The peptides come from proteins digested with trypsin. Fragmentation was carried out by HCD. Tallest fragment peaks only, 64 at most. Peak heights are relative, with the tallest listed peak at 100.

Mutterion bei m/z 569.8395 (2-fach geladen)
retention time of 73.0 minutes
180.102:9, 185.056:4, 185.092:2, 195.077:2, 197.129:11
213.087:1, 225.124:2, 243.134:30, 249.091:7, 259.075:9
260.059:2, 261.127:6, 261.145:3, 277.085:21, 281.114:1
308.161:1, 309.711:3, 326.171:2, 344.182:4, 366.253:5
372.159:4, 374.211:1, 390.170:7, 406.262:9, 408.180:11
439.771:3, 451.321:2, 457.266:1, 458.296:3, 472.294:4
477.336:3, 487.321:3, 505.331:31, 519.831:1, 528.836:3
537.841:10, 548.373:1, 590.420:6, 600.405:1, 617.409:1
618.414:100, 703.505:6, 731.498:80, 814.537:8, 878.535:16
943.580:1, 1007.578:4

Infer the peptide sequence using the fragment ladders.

Precursor (2+) at m/z 569.8395: neutral mass 1137.664 Da.

b series (read from the N-terminus; start 1.007, a proton):
b1 406.262: +405.255 = T with the terminal +304.21
b2 505.331: +99.069 = V
b3 618.414: +113.083 = L/I
b4 731.498: +113.084 = L/I
b5 878.535: +147.037 = M(+15.99)
b6 1007.578: +129.043 = E
From the end of the b ladder to the whole peptide (MH+, less water): 113.08 = L/I

The matched peptide reads [TMTpro]-TVLIM[Oxidation]EL and has a calculated mass of 1137.664 Da. Telling L from I takes more than these masses.

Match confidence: 99%
Fragment matches: 243.134 = y2-H2O | 249.091 = internal-M[Oxidation]E-CO | 259.075 = internal-M[Oxidation]E-H2O | 261.127 = internal-IM[Oxidation] | 261.145 = y2 | 277.085 = internal-M[Oxidation]E | 344.182 = y3-CH4SO | 374.211 = internal-LIM[Oxidation] | 390.170 = y3-H2O | 406.262 = b1 | 408.180 = y3 | 457.266 = y4-CH4SO | 477.336 = a2 | 487.321 = b2-H2O | 505.331 = b2 | 537.841 = parent-CH4SO^2 | 590.420 = a3 | 600.405 = b3-H2O | 618.414 = b3 | 703.505 = a4 | 731.498 = b4 | 814.537 = b5-CH4SO | 878.535 = b5 | 943.580 = b6-CH4SO | 1007.578 = b6